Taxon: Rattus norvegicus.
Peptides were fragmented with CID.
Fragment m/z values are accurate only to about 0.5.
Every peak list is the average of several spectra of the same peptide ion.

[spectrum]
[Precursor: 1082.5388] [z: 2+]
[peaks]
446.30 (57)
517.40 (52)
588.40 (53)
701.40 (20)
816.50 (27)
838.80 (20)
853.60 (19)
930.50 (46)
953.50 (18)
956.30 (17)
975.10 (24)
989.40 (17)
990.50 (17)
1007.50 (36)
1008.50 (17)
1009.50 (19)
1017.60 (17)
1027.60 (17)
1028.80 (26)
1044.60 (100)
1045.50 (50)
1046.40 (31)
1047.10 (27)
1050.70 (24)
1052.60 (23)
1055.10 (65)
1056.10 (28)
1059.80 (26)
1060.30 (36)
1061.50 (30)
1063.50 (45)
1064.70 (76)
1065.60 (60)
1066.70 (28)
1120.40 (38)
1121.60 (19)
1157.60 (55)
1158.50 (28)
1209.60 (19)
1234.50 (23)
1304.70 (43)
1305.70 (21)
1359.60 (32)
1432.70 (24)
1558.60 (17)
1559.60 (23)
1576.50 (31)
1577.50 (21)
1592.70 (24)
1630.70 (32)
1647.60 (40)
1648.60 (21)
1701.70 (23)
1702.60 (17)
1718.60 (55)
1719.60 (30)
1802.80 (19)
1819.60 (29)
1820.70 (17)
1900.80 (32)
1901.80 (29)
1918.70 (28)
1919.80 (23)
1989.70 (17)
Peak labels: 446.30: y4, 517.40: y5, 588.40: y6, 701.40: y7, 816.50: y8, 930.50: y9, 1044.60: y10, 1157.60: y11, 1304.70: y12, 1432.70: y13, 1592.70: y14, 853.60: y15++, 1007.50: b8, 1120.40: b9, 1234.50: b10, 1576.50: b13, 1647.60: b14, 1718.60: b15, 1918.70: b17, 1027.60: y10-NH3, 989.40: b8-H2O, 990.50: b8-NH3, 1558.60: b13-H2O, 1559.60: b13-NH3, 1630.70: b14-NH3, 1701.70: b15-NH3, 1802.80: b16-NH3, 1008.50: b8 iso1, 1045.50: y10 iso1, 1121.60: b9 iso1, 1158.50: y11 iso1, 1305.70: y12 iso1, 1577.50: b13 iso1, 1648.60: b14 iso1, 1702.60: b15-NH3 iso1, 1719.60: b15 iso1, 1919.80: b17 iso1
Best candidate: DTLELC[Carbamidomethyl]QFLNNDLAATVAR - near certain
PTMs: carbamidomethylation on C6
Formula: C92H150N26O32S
Calculated monoisotopic mass: 2163.0630 Da
Intensity explained: 59%
Organism: Rattus norvegicus
Order taken from the database: D1-E4, T16-V17, A18-R19